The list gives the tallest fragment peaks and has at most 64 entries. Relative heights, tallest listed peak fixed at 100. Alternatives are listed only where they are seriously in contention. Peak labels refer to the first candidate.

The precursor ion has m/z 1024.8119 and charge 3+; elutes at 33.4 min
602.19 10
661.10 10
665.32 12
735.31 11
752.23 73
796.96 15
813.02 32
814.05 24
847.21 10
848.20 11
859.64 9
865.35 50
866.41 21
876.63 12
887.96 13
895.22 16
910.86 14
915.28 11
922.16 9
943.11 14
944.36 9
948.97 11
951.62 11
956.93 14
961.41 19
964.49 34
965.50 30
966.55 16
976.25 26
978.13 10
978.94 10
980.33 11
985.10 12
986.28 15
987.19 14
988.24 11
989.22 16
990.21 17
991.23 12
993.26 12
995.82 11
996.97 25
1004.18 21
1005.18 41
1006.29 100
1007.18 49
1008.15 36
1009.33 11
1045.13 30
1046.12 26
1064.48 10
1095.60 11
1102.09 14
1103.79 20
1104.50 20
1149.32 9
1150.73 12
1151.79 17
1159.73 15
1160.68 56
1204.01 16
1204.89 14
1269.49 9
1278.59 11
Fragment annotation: {"y5": 665.32, "y6": 752.23, "y7": 865.35, "y8": 964.49, "b18++": 1005.18, "b20++": 1104.50, "y7 M+1": 866.41}
Possible peptides: {"(+27.99)-HLNEEELGQLQTQASDTSVVLSM(+15.99)DNNR": 0.30, "none of these": 0.70}
Neutral mass: 3071.414 Da

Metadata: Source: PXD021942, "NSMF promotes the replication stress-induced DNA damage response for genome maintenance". Derived from Homo sapiens. The protease used was trypsin. Acquisition: CID on Orbitrap Fusion Lumos. Fragment m/z values are accurate only to about 0.5.